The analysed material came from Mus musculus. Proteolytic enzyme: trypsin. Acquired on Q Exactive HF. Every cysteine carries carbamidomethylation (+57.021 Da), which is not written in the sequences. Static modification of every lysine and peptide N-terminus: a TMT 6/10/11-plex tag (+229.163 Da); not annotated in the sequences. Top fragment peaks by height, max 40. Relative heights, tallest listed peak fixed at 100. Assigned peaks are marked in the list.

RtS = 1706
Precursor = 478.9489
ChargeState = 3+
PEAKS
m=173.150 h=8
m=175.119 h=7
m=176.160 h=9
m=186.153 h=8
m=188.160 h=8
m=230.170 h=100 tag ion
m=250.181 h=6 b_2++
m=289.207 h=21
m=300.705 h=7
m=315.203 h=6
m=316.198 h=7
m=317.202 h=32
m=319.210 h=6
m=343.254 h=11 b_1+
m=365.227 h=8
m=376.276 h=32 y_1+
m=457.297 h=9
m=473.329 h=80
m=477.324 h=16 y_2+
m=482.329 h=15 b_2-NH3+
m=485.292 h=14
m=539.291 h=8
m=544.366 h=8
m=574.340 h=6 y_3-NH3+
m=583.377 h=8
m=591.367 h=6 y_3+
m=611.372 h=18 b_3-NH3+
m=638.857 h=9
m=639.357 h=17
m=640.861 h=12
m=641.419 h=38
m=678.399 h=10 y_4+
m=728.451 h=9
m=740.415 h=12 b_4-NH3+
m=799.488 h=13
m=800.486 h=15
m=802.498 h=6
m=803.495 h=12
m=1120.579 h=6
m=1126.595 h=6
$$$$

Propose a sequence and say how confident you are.
IREESNTK
Confidence in the match: 99%
Alternatives: none in contention

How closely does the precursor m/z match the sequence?
Compared with the calculated m/z (478.9487), the error amounts to +0.3 ppm.

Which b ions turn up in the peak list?
b1 and b2.

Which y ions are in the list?
y1, y2, y3 and y4.